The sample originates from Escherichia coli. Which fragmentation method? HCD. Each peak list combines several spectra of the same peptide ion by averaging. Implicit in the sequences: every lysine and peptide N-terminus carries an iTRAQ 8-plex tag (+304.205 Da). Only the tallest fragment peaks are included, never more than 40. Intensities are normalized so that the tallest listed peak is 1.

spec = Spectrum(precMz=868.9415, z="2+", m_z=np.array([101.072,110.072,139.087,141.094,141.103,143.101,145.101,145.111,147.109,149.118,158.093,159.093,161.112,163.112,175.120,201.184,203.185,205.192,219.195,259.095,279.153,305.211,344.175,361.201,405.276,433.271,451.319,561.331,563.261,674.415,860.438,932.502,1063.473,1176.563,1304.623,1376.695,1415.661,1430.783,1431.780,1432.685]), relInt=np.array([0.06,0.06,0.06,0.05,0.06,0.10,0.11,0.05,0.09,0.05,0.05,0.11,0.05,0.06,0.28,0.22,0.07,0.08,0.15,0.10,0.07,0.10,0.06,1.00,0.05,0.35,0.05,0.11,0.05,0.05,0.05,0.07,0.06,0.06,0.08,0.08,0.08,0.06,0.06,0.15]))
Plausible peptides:
1) QQLEELESDWR, very high, 99%
Modified residues: only the fixed ones
Chemical formula: C68[13C]7H117N20[15N]O26
Calculated mass: 1735.8684 Da
Intensity explained: 62%
Protein's organism: Escherichia coli
Peaks accounted for:
101.072  Imm-Q
158.093  y1-NH3
159.093  Imm-W
175.120  y1
259.095  EE internal
305.211  cleaved tag
344.175  y2-NH3
361.201  y2
405.276  a1
433.271  b1
561.331  b2
563.261  y4
674.415  b3
860.438  precursor-NH3++
932.502  b5
1063.473  y8
1176.563  y9
1304.623  y10
1376.695  b9